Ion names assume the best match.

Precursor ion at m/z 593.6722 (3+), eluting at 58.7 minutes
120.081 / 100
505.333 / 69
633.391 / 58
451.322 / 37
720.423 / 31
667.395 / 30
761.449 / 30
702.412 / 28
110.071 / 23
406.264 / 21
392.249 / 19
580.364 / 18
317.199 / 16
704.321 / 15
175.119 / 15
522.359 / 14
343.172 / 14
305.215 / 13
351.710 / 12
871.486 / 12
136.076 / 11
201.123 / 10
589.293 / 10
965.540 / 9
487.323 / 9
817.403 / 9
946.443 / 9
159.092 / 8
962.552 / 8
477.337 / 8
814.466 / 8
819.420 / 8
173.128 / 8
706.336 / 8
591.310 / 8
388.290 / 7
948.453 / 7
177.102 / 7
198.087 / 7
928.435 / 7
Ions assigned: 451.322 -> y1 +K(+304.21) | 580.364 -> y2 +E | 667.395 -> y3 +S | 814.466 -> y4 +F | 871.486 -> y5 +G | 392.249 -> b1 +(+304.21)-S | 505.333 -> b2 +L | 633.391 -> b3 +Q | 761.449 -> b4 +Q | 965.540 -> b6 +FG | 487.323 -> b2-H2O | 477.337 -> a2 | 120.081 -> immonium F | 305.215 -> intact tag
Call: (+304.21)-SLQQFGFSEK(+304.21) (prob. 0.99)
PTMs: a TMTpro tag on the N-terminus and a TMTpro tag on K10
Chemical formula: C69[13C]14H129N15[15N]4O23
Calculated monoisotopic mass: 1777.9860 Da
Mass error: +4.9 ppm
Bond coverage: 9 of 9
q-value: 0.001
Observed mass: 1777.995 Da
Cleavage: one end was not made by the enzyme
Residues the ladder does not order: none

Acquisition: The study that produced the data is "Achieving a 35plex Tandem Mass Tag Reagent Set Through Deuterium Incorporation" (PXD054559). Sample from Homo sapiens. Sample details: material: cells. The digest was prepared with trypsin. MS/MS fragmentation: HCD.